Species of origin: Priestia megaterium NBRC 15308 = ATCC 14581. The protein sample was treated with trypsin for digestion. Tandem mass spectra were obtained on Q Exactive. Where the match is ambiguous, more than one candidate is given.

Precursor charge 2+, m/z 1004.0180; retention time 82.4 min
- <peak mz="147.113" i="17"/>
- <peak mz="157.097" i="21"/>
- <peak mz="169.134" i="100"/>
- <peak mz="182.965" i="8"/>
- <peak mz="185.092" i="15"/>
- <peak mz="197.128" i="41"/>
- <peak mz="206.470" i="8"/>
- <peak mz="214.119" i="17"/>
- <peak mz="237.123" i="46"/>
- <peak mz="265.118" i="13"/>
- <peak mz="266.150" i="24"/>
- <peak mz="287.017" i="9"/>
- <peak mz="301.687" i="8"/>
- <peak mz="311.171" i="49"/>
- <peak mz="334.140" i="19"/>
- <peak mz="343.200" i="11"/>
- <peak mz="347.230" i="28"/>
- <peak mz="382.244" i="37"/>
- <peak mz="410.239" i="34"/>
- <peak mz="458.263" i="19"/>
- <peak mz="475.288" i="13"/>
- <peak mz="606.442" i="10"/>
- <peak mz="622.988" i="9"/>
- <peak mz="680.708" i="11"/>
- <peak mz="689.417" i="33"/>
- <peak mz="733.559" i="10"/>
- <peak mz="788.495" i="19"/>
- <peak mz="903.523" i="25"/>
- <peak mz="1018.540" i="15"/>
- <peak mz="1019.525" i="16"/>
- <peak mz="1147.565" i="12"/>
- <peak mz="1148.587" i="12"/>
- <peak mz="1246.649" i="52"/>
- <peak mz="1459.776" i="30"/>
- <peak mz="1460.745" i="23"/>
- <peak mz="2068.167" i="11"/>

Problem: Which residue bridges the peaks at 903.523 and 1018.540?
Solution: Gap: 115.017 | Match: aspartate (D) | Residue mass: 115.027

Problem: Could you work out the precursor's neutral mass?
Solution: Neutral mass: 2006.021 Da; formula: (m/z − 1.00728) × 2.

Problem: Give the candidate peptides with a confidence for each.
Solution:
  TYSPVGGVVEDDVTLQSIK [99%]

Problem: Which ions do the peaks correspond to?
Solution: 169.134 -> PV-CO internal | 1246.649 -> y11+ | 311.171 -> PVGG internal | 237.123 -> a2+ | 197.128 -> PV internal | 410.239 -> PVGGV internal | 689.417 -> y6+ | 1459.776 -> y14+ | 347.230 -> y3+ | 903.523 -> y8+ | 157.097 -> VG internal | 458.263 -> y4-NH3+ | 788.495 -> y7+ | 334.140 -> b3-H2O+ | 147.113 -> y1+ | 214.119 -> VGG internal | 185.092 -> SP internal | 1018.540 -> y9+ | 265.118 -> b2+ | 475.288 -> y4+ | 1147.565 -> y10+ | 343.200 -> TLQ internal

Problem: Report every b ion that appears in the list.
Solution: b2.

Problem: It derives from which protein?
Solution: DNA-directed RNA polymerase subunit beta (rpoB, A0A0B6AKT8), residues 330 to 348.